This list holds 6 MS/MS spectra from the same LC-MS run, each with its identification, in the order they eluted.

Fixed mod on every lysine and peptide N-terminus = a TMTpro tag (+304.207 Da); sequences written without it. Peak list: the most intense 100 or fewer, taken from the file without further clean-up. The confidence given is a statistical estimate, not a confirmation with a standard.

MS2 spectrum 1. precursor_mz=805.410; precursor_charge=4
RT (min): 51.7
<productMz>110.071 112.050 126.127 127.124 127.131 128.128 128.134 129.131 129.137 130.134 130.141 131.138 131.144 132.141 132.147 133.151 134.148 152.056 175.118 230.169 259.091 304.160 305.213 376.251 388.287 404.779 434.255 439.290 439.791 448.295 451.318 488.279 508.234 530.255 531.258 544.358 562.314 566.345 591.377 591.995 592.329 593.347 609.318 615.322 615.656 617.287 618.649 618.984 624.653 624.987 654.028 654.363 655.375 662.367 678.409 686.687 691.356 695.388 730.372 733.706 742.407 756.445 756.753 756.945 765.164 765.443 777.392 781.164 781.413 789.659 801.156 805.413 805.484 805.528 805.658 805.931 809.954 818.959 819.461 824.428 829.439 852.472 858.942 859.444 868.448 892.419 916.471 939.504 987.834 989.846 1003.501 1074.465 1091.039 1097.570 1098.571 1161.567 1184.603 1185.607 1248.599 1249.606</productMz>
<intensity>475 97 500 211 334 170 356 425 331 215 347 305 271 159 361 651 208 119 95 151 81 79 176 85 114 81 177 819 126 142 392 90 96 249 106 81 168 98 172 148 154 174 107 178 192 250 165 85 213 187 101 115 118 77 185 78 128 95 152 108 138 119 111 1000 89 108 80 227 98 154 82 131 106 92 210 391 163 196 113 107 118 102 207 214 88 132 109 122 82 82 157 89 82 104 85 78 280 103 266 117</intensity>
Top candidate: AKS(+79.97)PISSGSSGSHVSGTSSSSGM(+15.99)K (confident)
Modifications: phosphorylation on S3 and oxidation on M23
Formula: C111[13C]21H224N31[15N]6O50PS
Intensity explained: 62%
Peaks accounted for: 110.07: imm H; 126.13: tag reporter; 127.12: tag reporter; 127.13: tag reporter; 128.13: tag reporter; 128.13: tag reporter; 129.13: tag reporter; 129.14: tag reporter; 130.13: tag reporter; 130.14: tag reporter; 131.14: tag reporter; 131.14: tag reporter; 132.14: tag reporter; 132.15: tag reporter; 133.15: tag reporter; 134.15: tag reporter; 305.21: whole tag; 376.25: b1; 404.78: b2²⁺; 439.29: b3-H3PO4²⁺; 439.79: b3-H3PO4²⁺ iso1; 451.32: y1; 488.28: b3²⁺; 544.36: b5-H3PO4²⁺; 591.38: y3-CH4SO; 593.35: b5²⁺; 624.65: b13³⁺; 624.99: b13³⁺ iso1; 655.38: y3; 678.41: y4-CH4SO; 686.69: b15³⁺; 742.41: y4; 765.44: y5-CH4SO; 801.16: parent-NH3⁴⁺; 805.41: parent⁴⁺; 805.66: parent⁴⁺ iso1; 818.96: b12-H3PO4²⁺; 819.46: b12-H3PO4²⁺ iso1; 824.43: b11²⁺; 829.44: y5; 852.47: y6-CH4SO; 858.94: b12-H2O²⁺; 859.44: b12-H2O²⁺ iso1; 916.47: y6; 939.50: y7-CH4SO; 1003.50: y7; 1097.57: y9-CH4SO; 1098.57: y9-CH4SO iso1; 1161.57: y9; 1184.60: y10-CH4SO; 1185.61: y10-CH4SO iso1; 1248.60: y10; 1249.61: y10 iso1

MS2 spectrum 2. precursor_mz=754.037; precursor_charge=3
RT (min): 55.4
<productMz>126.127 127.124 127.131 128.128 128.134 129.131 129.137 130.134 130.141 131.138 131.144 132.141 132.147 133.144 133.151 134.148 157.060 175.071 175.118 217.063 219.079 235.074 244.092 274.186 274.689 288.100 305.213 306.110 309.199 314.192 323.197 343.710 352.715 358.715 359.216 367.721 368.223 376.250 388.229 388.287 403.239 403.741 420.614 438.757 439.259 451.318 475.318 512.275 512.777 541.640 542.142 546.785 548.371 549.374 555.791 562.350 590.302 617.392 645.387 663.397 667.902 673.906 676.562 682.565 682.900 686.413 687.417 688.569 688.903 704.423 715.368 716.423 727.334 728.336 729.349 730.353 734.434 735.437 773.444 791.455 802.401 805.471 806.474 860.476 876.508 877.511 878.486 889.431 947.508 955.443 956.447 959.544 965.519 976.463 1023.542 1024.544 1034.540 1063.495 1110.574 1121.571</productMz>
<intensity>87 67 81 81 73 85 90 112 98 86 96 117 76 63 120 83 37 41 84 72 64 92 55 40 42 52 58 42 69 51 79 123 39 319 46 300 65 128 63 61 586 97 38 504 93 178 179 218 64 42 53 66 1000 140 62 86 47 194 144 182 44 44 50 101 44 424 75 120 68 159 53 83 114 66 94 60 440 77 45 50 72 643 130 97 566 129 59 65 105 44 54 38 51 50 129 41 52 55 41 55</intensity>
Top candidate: AVSTAAAM(+15.99)SSSSSSS(+79.97)PK (confident)
Modifications: oxidation on M8 and phosphorylation on S15
Formula: C77[13C]14H157N20[15N]4O37PS
Intensity explained: 59%
Peaks accounted for: 126.13: tag reporter; 127.12: tag reporter; 127.13: tag reporter; 128.13: tag reporter; 128.13: tag reporter; 129.13: tag reporter; 129.14: tag reporter; 130.13: tag reporter; 130.14: tag reporter; 131.14: tag reporter; 131.14: tag reporter; 132.14: tag reporter; 132.15: tag reporter; 133.14: tag reporter; 133.15: tag reporter; 134.15: tag reporter; 157.06: internal SS-H2O; 175.07: internal SS; 217.06: internal M(+15.99)S-H2O; 219.08: internal AM(+15.99); 235.07: internal M(+15.99)S; 274.69: y2²⁺; 288.10: internal AM(+15.99)S-H2O; 305.21: whole tag; 306.11: internal AM(+15.99)S; 309.20: y3-H3PO4²⁺; 352.72: y4-H3PO4²⁺; 376.25: b1; 451.32: y1; 475.32: b2; 548.37: y2; 549.37: y2 iso1; 562.35: b3; 617.39: y3-H3PO4; 645.39: b4-H2O; 663.40: b4; 704.42: y4-H3PO4; 715.37: y3; 716.42: b5-H2O; 734.43: b5; 735.44: b5 iso1; 791.46: y5-H3PO4; 802.40: y4; 805.47: b6; 806.47: b6 iso1; 876.51: b7; 877.51: b7 iso1; 878.49: y6-H3PO4; 889.43: y5; 959.54: b8-CH4SO; 965.52: y7-H3PO4; 976.46: y6; 1023.54: b8; 1024.54: b8 iso1; 1063.50: y7; 1110.57: b9

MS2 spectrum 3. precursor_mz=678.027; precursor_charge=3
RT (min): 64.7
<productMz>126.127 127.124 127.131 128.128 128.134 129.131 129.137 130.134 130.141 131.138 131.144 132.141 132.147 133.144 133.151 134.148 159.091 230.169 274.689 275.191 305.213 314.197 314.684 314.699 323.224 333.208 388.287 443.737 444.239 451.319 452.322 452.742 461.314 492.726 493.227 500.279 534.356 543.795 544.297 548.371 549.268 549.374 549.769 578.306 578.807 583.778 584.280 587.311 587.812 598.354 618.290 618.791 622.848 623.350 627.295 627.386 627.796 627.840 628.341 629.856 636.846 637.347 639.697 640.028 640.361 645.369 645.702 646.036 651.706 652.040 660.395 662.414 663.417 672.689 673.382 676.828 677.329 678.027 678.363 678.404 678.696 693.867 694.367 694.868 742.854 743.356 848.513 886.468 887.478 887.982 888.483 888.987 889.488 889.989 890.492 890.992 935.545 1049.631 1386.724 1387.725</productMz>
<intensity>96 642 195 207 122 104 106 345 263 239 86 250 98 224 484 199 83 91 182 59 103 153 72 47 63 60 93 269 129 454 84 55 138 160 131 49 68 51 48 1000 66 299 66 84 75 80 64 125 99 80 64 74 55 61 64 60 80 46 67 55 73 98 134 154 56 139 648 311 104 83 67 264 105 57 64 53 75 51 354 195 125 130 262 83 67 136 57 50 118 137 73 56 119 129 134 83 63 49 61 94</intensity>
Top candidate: RPS(+79.97)GSDISSVNPK (confident)
Modifications: phosphorylation on S3
Formula: C71[13C]14H145N20[15N]4O30P
Intensity explained: 64%
Peaks accounted for: 126.13: tag reporter; 127.12: tag reporter; 127.13: tag reporter; 128.13: tag reporter; 128.13: tag reporter; 129.13: tag reporter; 129.14: tag reporter; 130.13: tag reporter; 130.14: tag reporter; 131.14: tag reporter; 131.14: tag reporter; 132.14: tag reporter; 132.15: tag reporter; 133.14: tag reporter; 133.15: tag reporter; 134.15: tag reporter; 274.69: y2²⁺; 275.19: y2²⁺ iso1; 305.21: whole tag; 314.20: b3-H3PO4²⁺; 314.70: b3-H3PO4²⁺ iso1; 443.74: b6-H3PO4²⁺; 444.24: b6-H3PO4²⁺ iso1; 451.32: y1; 452.32: y1 iso1; 461.31: b1; 492.73: b6²⁺; 493.23: b6²⁺ iso1; 500.28: b7-H3PO4²⁺; 543.80: b8-H3PO4²⁺; 544.30: b8-H3PO4²⁺ iso1; 548.37: y2; 549.27: b7²⁺; 549.37: y2 iso1; 549.77: b7²⁺ iso1; 583.78: b8-H2O²⁺; 584.28: b8-H2O²⁺ iso1; 587.31: b9-H3PO4²⁺; 587.81: b9-H3PO4²⁺ iso1; 627.30: b9-H2O²⁺; 627.39: b3-H3PO4; 627.80: b9-H2O²⁺ iso1; 636.85: b10-H3PO4²⁺; 637.35: b10-H3PO4²⁺ iso1; 645.37: parent-H3PO4³⁺; 662.41: y3; 663.42: y3 iso1; 678.03: parent³⁺; 693.87: b11-H3PO4²⁺; 742.85: b11²⁺; 848.51: y5; 886.47: b6-H3PO4; 935.55: y6; 1386.72: b11-H3PO4; 1387.73: b11-H3PO4 iso1

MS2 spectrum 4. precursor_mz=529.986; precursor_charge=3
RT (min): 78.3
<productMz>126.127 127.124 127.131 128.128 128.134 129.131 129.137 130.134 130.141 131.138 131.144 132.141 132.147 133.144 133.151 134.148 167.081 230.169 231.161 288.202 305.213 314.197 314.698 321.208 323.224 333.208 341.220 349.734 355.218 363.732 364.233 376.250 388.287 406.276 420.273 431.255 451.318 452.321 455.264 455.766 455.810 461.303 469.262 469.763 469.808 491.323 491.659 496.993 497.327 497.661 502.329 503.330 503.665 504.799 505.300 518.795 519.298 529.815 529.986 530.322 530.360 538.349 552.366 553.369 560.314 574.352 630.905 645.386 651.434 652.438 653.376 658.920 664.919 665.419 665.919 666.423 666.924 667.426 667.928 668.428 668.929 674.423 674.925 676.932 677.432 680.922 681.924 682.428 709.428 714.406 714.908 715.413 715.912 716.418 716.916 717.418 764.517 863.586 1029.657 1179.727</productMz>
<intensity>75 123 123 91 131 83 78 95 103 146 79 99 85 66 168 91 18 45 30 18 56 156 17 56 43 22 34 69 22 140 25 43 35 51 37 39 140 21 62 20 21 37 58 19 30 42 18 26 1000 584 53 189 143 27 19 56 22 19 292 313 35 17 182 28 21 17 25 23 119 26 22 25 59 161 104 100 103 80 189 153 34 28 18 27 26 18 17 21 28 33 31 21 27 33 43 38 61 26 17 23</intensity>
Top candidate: RPS(+79.97)VLVTK (confident)
Modifications: phosphorylation on S3
Formula: C56[13C]14H125N14[15N]4O20P
Intensity explained: 65%
Peaks accounted for: 126.13: tag reporter; 127.12: tag reporter; 127.13: tag reporter; 128.13: tag reporter; 128.13: tag reporter; 129.13: tag reporter; 129.14: tag reporter; 130.13: tag reporter; 130.14: tag reporter; 131.14: tag reporter; 131.14: tag reporter; 132.14: tag reporter; 132.15: tag reporter; 133.14: tag reporter; 133.15: tag reporter; 134.15: tag reporter; 231.16: b1²⁺; 305.21: whole tag; 314.20: b3-H3PO4²⁺; 314.70: b3-H3PO4²⁺ iso1; 363.73: b4-H3PO4²⁺; 364.23: b4-H3PO4²⁺ iso1; 420.27: b5-H3PO4²⁺; 451.32: y1; 452.32: y1 iso1; 469.26: b5²⁺; 469.76: b5²⁺ iso1; 469.81: b6-H3PO4²⁺; 497.33: parent-H3PO4³⁺; 497.66: parent-H3PO4³⁺ iso1; 518.80: b6²⁺; 519.30: b6²⁺ iso1; 529.99: parent³⁺; 530.32: parent³⁺ iso1; 552.37: y2; 553.37: y2 iso1; 560.31: b7-H2O²⁺; 651.43: y3; 652.44: y3 iso1; 764.52: y4; 863.59: y5; 1029.66: y7-H3PO4

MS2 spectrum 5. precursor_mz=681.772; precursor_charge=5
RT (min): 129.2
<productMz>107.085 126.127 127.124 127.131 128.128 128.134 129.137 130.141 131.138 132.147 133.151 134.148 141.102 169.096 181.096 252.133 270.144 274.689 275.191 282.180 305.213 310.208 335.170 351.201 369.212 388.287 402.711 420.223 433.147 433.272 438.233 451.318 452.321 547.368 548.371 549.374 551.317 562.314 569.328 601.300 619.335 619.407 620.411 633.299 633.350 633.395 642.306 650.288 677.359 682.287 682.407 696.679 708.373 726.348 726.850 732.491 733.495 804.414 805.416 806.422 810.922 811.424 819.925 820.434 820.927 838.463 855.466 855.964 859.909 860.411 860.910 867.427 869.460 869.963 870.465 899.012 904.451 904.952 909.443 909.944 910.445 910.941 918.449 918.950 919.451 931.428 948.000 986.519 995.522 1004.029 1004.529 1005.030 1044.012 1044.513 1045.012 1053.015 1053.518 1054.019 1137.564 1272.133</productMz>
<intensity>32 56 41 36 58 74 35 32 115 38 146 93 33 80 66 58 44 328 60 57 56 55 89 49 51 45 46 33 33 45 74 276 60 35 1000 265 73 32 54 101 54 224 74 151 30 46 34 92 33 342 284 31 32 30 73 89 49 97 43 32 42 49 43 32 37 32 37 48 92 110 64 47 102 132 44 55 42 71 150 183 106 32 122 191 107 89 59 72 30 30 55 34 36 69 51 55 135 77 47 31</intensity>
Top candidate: QEGGQIS(+79.97)PNRPTSVPTAPALSSIIAPK (fairly confident); or QEGGQISPNRPTS(+79.97)VPTAPALSSIIAPK (doubtful)
The doubt is over which residue is modified.
Modifications: phosphorylation on S7
Formula: C134[13C]14H249N36[15N]4O48P
Intensity explained: 73%
Peaks accounted for, assuming the first: 126.13: tag reporter; 127.12: tag reporter; 127.13: tag reporter; 128.13: tag reporter; 128.13: tag reporter; 129.14: tag reporter; 130.14: tag reporter; 131.14: tag reporter; 132.15: tag reporter; 133.15: tag reporter; 134.15: tag reporter; 141.10: internal AP-CO; 169.10: internal AP; 252.13: internal PTA-H2O; 270.14: internal PTA; 274.69: y2²⁺; 275.19: y2²⁺ iso1; 282.18: internal PAL; 305.21: whole tag; 310.21: y3²⁺; 369.21: internal VPTA; 433.27: b1; 438.23: internal PTAPA; 451.32: y1; 452.32: y1 iso1; 548.37: y2; 549.37: y2 iso1; 551.32: internal PTAPAL; 562.31: b2; 569.33: internal PALSSI; 619.34: b3; 619.41: y3; 620.41: y3 iso1; 677.36: b10-H3PO4²⁺; 726.35: b10²⁺; 732.49: y4; 733.50: y4 iso1; 804.41: b5; 805.42: b5 iso1; 806.42: b5 iso2; 819.93: b13-H3PO4²⁺; 820.43: b13-H3PO4²⁺ iso1; 859.91: b13-H2O²⁺; 860.41: b13-H2O²⁺ iso1; 860.91: b13-H2O²⁺ iso2; 869.46: b14-H3PO4²⁺; 869.96: b14-H3PO4²⁺ iso1; 870.47: b14-H3PO4²⁺ iso2; 909.44: b14-H2O²⁺; 909.94: b14-NH3²⁺; 910.45: b14-NH3²⁺ iso1; 910.94: b14-NH3²⁺ iso2; 918.45: b14²⁺; 918.95: b14²⁺ iso1; 919.45: b14²⁺ iso2; 986.52: b7-H3PO4; 1004.03: b17-H3PO4²⁺; 1004.53: b17-H3PO4²⁺ iso1; 1005.03: b17-H3PO4²⁺ iso2; 1044.01: b17-H2O²⁺; 1044.51: b17-NH3²⁺; 1045.01: b17-NH3²⁺ iso1; 1053.02: b17²⁺; 1053.52: b17²⁺ iso1; 1054.02: b17²⁺ iso2; 1272.13: b22-NH3²⁺

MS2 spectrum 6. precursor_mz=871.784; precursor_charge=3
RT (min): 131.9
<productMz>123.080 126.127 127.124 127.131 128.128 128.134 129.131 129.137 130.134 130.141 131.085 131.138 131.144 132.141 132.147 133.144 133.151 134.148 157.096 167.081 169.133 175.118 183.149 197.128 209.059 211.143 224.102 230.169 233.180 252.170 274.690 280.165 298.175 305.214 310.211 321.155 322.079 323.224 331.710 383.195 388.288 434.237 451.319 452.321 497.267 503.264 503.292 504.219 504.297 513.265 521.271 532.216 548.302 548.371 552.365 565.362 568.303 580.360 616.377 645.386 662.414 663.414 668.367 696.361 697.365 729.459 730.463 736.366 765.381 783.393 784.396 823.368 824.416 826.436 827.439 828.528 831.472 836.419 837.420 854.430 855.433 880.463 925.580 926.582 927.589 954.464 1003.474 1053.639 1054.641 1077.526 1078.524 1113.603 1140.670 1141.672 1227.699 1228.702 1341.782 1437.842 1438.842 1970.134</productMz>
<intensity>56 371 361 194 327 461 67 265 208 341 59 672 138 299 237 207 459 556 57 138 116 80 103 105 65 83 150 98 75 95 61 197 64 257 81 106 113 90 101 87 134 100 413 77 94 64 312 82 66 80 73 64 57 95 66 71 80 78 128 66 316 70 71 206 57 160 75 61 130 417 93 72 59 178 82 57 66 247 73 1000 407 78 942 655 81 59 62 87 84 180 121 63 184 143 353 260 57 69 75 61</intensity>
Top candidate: LAQS(+79.97)APGS(+79.97)PLSSQPVLITVQR (fairly confident)
Modifications: phosphorylation on S4 and phosphorylation on S8
Formula: C102[13C]7H188N28[15N]2O39P2
Intensity explained: 57%
Peaks accounted for: 126.13: tag reporter; 127.12: tag reporter; 127.13: tag reporter; 128.13: tag reporter; 128.13: tag reporter; 129.13: tag reporter; 129.14: tag reporter; 130.13: tag reporter; 130.14: tag reporter; 131.14: tag reporter; 131.14: tag reporter; 132.14: tag reporter; 132.15: tag reporter; 133.14: tag reporter; 133.15: tag reporter; 134.15: tag reporter; 175.12: y1; 280.17: internal PLS-H2O; 298.18: internal PLS; 305.21: whole tag; 310.21: internal PVL; 322.08: internal PGS(+79.97); 503.29: y4; 504.30: y4 iso1; 513.27: internal PLSSQ; 532.22: internal PGS(+79.97)PL; 616.38: y5; 729.46: y6; 730.46: y6 iso1; 828.53: y7; 925.58: y8; 926.58: y8 iso1; 927.59: y8 iso2; 1053.64: y9; 1054.64: y9 iso1; 1140.67: y10; 1141.67: y10 iso1; 1227.70: y11; 1228.70: y11 iso1; 1437.84: y13; 1438.84: y13 iso1

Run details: Phosphoproteomics runs (pSer/pThr/pTyr) of TMT-labelled multiplexed samples, acquired in several TMT batches, each fractionated before LC-MS. The sample: fraction: 1. The enzyme used for digestion was trypsin. Fragmentation: HCD.